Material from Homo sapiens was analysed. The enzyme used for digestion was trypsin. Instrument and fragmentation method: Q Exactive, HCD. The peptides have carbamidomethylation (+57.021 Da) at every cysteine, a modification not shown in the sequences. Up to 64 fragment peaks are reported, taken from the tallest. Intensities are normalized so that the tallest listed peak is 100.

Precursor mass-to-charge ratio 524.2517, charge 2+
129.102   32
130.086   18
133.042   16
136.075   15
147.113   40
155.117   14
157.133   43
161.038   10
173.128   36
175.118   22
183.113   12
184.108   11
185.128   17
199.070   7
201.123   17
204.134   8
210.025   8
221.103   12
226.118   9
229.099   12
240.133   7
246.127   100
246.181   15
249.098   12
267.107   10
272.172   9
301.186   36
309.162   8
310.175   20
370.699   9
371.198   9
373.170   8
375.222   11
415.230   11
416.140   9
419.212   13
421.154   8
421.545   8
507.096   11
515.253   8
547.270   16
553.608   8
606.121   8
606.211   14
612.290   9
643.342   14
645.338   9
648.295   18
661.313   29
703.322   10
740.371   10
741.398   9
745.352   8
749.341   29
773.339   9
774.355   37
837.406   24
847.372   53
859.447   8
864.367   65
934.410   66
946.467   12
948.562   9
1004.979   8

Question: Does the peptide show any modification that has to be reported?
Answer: No, none.

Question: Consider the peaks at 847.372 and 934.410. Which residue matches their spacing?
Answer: Peak-to-peak difference 87.038; matches serine (S), residue mass 87.032.

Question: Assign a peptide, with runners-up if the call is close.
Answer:
- LSGENGDEVK	secure

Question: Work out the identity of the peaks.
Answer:
147.113: y1
246.181: y2
375.222: y3
547.270: y5
661.313: y6
847.372: y8
934.410: y9
201.123: b2
129.102: y1-18
130.086: y1-17
183.113: b2-18
240.133: b3-18
173.128: a2
416.140: int(ENGD)
Further peaks fit a co-eluting peptide: CIACQNPGK/2 at m/z 524.24, with y2 204.134, y3 301.186, y4 415.230, y6 703.322, y7 774.355